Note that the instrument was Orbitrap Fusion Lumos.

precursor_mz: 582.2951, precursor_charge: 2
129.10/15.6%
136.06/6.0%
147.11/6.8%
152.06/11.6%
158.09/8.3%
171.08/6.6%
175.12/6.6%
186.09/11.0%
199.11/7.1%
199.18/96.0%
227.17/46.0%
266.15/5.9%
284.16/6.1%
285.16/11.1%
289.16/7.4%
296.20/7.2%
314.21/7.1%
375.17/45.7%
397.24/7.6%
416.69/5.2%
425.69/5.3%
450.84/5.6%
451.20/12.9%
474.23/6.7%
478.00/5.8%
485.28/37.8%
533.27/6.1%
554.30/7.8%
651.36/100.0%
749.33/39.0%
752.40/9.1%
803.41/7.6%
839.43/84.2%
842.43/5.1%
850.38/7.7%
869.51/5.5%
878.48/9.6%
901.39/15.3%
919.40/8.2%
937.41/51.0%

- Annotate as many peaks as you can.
  175.12	y1 +R
289.16	y2 +N
485.28	y4 +PV
749.33	y6 +PS(ph)
375.17	y6²⁺
850.38	y7 +T
425.69	y7²⁺
937.41	y8 +S
227.17	b2 +LL
314.21	b3 +S
158.09	y1-NH3
554.30	y5-H3PO4
651.36	y6-H3PO4
752.40	y7-H3PO4
416.69	y7-H2O²⁺
839.43	y8-H3PO4
919.40	y8-H2O
296.20	b3-H2O
397.24	b4-H2O
199.18	a2
199.11	int(TP)

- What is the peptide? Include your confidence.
  LLSTPS(ph)PVNR [very strong, 99%]

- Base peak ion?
  The ion at m/z 651.36 is y6-H3PO4, corresponding to the last 6 residues (PSPVNR), charge 1+ after loss of phosphoric acid.